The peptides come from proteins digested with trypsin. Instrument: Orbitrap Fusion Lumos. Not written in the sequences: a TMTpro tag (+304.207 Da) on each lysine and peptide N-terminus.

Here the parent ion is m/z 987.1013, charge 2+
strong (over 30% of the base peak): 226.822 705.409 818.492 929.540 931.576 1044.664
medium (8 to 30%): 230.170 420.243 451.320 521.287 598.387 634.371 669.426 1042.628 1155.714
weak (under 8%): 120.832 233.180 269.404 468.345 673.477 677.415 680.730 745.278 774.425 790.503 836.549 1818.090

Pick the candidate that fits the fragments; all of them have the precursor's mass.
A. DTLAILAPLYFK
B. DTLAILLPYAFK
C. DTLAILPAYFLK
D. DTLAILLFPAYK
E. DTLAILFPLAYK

Best fit: B
How many b and y ions does each candidate match? 10 for A, 13 for B, 9 for C, 11 for D and 9 for E.

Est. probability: 0.99
Peak assignments: 420.24 (b1) | 451.32 (y1) | 521.29 (b2) | 598.39 (y2) | 634.37 (b3) | 669.43 (y3) | 677.42 (a4) | 705.41 (b4) | 790.50 (a5) | 818.49 (b5) | 929.54 (y5) | 931.58 (b6) | 1042.63 (y6) | 1044.66 (b7) | 1155.71 (y7)